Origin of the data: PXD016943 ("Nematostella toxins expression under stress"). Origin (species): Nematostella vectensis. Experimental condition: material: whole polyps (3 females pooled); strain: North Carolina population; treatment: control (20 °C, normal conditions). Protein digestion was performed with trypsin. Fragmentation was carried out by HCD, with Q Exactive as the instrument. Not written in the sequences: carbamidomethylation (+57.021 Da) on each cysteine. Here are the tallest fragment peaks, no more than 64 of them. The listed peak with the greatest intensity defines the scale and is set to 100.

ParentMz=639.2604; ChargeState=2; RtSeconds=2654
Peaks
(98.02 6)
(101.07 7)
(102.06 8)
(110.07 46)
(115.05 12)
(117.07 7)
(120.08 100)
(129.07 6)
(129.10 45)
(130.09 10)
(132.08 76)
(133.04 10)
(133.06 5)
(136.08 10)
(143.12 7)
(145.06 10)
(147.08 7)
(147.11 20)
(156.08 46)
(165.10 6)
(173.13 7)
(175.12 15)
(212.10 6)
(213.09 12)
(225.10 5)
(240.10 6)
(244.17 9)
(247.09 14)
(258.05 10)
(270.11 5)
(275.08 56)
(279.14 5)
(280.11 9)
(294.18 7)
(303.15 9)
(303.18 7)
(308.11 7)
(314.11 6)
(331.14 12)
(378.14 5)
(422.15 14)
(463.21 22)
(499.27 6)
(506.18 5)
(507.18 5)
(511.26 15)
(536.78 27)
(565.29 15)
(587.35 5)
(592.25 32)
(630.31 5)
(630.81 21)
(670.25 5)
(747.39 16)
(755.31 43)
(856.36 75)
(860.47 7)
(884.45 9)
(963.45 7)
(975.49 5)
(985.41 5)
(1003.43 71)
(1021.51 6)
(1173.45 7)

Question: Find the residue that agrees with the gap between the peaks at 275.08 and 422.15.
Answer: Gap: 147.07 | Match: phenylalanine (F) | Residue mass: 147.07

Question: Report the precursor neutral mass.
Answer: The neutral mass is 1276.506 Da, from (m/z − 1.00728) × 2.

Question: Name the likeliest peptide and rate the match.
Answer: [Carbamyl]-ACFCRYDDK
ID confidence: highly likely

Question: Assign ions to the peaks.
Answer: {"b1": 115.05, "Imm-F": 120.08, "y1-H2O": 129.10, "y1-NH3": 130.09, "Imm-C(cam)": 133.04, "Imm-Y": 136.08, "y1": 147.11, "a2": 247.09, "b2": 275.08, "b3": 422.15, "y6": 856.36, "y7": 1003.43}

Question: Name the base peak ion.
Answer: That peak, m/z 120.08, is Imm-F: the immonium ion of phenylalanine.

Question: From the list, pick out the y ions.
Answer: y1, y6 and y7.

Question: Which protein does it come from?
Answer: Uncharacterized protein (NEMVEDRAFT_v1g208242, A7S830), residues 63 to 71.